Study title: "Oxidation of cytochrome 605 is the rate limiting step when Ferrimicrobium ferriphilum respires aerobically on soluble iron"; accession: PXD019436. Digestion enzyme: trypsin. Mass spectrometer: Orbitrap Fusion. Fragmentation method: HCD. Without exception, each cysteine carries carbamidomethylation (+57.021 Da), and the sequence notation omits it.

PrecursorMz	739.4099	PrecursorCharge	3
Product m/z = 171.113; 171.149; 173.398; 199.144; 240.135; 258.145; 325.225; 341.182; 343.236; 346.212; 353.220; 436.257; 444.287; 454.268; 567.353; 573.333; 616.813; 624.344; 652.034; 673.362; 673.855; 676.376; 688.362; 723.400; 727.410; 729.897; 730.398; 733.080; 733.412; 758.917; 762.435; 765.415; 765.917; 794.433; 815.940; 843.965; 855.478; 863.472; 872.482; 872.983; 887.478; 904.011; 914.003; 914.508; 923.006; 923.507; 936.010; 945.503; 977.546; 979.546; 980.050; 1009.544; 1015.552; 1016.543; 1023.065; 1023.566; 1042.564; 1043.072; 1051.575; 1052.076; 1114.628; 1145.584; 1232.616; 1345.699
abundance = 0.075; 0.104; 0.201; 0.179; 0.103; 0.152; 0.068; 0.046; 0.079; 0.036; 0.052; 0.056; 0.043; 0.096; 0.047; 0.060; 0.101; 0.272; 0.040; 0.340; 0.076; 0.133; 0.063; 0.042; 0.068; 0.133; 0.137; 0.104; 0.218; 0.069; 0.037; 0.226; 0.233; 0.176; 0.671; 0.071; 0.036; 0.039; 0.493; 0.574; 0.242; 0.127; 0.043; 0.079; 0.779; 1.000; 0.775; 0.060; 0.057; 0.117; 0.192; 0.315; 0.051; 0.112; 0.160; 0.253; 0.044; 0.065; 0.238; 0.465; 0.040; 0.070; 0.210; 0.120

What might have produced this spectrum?
VVFPSVAAAM[Oxidation]IVKDEVANIAR
Probability: 0.98
Close rivals: -

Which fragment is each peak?
y9 1015.552
y10 1114.628
y13++ 723.400
y14++ 758.917
y15++ 794.433
y16++ 843.965
y17++ 887.478
y18++ 936.010
y18+++ 624.344
y19++ 1009.544
y19+++ 673.362
b2 199.144
b3 346.212
b17++ 872.482
y15-CH4SO++ 762.435
y17-CH4SO++ 855.478
y18-CH4SO++ 904.011
y19-CH4SO++ 977.546
b17-H2O++ 863.472
a2 171.149
precursor-H2O+++ 733.412
b17++ isotope 872.983
Looks chimeric with: LGSLTLTALLSEAEKDEIVGR, 3+, precursor 739.08. Ions: b2 171.113, b3 258.145, y6 688.362, y8 945.503, y9 1016.543, y10 1145.584, y11 1232.616, y12 1345.699